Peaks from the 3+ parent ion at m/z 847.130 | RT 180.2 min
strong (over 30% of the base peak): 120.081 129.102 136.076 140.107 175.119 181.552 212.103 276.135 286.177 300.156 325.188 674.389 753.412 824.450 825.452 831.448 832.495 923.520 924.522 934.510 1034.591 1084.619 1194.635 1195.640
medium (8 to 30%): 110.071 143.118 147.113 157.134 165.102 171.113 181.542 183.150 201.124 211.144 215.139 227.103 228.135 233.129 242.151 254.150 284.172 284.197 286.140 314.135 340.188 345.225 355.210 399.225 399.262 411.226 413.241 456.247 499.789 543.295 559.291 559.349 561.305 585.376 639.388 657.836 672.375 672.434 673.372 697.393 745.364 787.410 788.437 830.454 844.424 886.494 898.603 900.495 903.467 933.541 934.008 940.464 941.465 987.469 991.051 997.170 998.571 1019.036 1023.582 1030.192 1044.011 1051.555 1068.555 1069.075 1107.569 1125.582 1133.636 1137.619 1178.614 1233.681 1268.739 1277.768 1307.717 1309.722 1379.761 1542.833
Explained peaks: 147.11 -> y1 +K; 284.17 -> y2 +H; 355.21 -> y3 +A; 753.41 -> y7; 824.45 -> y8 +A; 923.52 -> y9 +V; 1137.62 -> y11 +DV; 1194.64 -> y12 +G; 1307.72 -> y13 +I; 276.14 -> b2 +FQ; 561.31 -> b4 +TK[Propionyl]; 674.39 -> b5 +I; 998.57 -> b8 +PNI; 499.79 -> b8²⁺; 129.10 -> y1-H2O; 340.19 -> y6-NH3²⁺; 543.30 -> b4-H2O; 228.14 -> int VAG; 242.15 -> int AIG; 286.14 -> int IGD; 325.19 -> int IPN; 399.26 -> int TK[Propionyl]I; 559.29 -> int PNIYA; 672.38 -> int PNIYAI; 110.07 -> imm(H); 120.08 -> imm(F); 136.08 -> imm(Y); 924.52 -> y9 iso1
Match: FQTK[Propionyl]IPNIYAIGDVVAGPMLAHK (good, 90%)
Mods: propionylation on K4; Formula: C118H187N29O31S; Calculated mass: 2538.3669 Da; Matched intensity: 35%; Protein's organism: Homo sapiens; Measured neutral mass: 2538.368 Da; Order not fixed by the main ion series: F1-Q2, T3-K4, P6-I8, Y9-A10, D13-V14, G17-L20

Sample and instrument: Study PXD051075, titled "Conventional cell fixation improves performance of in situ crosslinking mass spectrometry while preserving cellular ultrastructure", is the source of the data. The study's record names Escherichia coli and Homo sapiens. Cleaved with trypsin. Precursors were fragmented using HCD; instrument: Orbitrap Eclipse.